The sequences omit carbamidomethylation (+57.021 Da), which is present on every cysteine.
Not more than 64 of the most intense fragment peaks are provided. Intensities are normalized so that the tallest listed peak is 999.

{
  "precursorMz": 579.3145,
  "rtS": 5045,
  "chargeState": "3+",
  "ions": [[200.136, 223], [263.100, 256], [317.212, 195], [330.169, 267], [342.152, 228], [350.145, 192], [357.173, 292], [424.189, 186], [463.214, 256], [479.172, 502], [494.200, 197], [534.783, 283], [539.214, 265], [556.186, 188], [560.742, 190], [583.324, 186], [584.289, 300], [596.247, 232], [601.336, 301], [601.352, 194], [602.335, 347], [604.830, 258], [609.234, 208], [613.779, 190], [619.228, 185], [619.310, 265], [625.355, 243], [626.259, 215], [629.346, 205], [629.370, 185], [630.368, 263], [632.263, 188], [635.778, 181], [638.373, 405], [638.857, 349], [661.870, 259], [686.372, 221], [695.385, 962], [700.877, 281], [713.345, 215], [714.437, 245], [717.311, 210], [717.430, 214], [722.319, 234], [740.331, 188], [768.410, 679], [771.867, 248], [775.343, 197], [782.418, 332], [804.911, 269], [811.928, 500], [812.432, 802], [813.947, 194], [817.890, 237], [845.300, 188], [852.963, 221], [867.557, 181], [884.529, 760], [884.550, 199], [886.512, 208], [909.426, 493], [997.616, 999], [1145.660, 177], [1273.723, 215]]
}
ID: ISFDEFIK(ac)IFHGLK (very likely, 90%)
Modified residues: acetylation on K8
Formula: C85H126N18O21
Calculated monoisotopic mass: 1734.9345 Da
Precursor mass error: -7.4 ppm
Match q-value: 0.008
From protein: Plastin-2 (LCP1, P13796)
Location: 69-82
Fragment matches: 997.62 y8; 812.43 y13(2+) iso1; 884.53 y7; 768.41 y12(2+); 479.17 internal-SFDE; 811.93 y13(2+); 539.21 internal-FDEF; 463.21 b4; 714.44 y6; 342.15 internal-FHG; 686.37 y11-17(2+); 1273.72 y10; 317.21 y3; 601.35 y5

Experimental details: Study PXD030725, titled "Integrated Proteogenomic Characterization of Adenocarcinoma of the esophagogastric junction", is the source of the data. The sample under study is from Homo sapiens. Tissue ground under liquid nitrogen, lysed, TCA precipitated, trypsin digested; phosphopeptides enriched by IMAC; nanoElute reversed-phase gradient, timsTOF Pro in PASEF mode. Experimental condition: material: esophagogastric junction tissue. The proteins were cleaved with trypsin.